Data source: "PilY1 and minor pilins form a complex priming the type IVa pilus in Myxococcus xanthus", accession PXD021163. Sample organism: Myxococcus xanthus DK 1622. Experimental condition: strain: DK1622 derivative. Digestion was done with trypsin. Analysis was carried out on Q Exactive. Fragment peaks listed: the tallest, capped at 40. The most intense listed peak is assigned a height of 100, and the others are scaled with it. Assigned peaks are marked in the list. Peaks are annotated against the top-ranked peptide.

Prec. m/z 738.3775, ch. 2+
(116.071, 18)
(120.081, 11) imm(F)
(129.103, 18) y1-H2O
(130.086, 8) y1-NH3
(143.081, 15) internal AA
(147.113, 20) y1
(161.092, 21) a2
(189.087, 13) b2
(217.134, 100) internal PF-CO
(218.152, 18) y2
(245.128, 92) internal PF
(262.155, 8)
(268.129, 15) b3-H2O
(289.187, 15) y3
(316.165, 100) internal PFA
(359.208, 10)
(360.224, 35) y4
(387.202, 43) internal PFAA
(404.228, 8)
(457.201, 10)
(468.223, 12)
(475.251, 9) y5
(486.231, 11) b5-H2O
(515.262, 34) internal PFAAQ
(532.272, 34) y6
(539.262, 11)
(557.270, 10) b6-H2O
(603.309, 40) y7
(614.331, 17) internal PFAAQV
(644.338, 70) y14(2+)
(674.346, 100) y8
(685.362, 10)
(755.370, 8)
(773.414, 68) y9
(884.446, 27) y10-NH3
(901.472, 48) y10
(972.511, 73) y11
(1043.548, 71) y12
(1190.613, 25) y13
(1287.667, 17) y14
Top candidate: STPFAAQVAAGDAAAK
Confidence: near certain
Lower-ranked matches: none
PTMs: none
Calculated mass: 1474.7416 Da
Matched intensity: 92%
Bond coverage: 14 of 15
Protein: Small ribosomal subunit protein uS11 (rpsK, Q1D750)
Position in protein: 75-90
Species: Myxococcus xanthus
Observed mass: 1474.740 Da